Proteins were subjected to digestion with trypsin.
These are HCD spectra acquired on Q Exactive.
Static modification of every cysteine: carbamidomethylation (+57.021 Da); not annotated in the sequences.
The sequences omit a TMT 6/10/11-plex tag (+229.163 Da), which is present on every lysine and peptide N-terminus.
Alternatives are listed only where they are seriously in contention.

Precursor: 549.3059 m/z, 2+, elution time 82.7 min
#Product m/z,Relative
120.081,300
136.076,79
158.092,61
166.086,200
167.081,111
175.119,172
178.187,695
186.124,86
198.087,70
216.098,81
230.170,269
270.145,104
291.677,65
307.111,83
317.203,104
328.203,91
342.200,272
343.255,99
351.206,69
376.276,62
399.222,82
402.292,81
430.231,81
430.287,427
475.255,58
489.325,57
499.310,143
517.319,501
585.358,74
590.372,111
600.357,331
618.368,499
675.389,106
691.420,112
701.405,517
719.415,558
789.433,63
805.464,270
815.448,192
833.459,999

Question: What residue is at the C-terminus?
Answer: Phenylalanine (F)

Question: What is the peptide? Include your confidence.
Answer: SLSTTNVF 99%

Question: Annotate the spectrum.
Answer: 833.459 is b6; 719.415 is b5; 701.405 is b5-H2O; 517.319 is b3; 618.368 is b4; 430.287 is b2; 600.357 is b4-H2O; 120.081 is imm F; 805.464 is a6; 230.170 is cleaved tag; 166.086 is y1; 815.448 is b6-H2O; 499.310 is b3-H2O; 691.420 is a5; 590.372 is a4; 317.203 is b1; 402.292 is a2; 216.098 is int. TN; 198.087 is int. TN-H2O; 489.325 is a3

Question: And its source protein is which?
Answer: DNA damage-binding protein 1 (DDB1, Q16531), residues 643 to 650.

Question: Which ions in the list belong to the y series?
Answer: y1.

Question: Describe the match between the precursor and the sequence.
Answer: We calculate m/z 549.3056, so the error is +0.5 ppm.

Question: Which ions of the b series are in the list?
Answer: b1, b2, b3, b4, b5 and b6.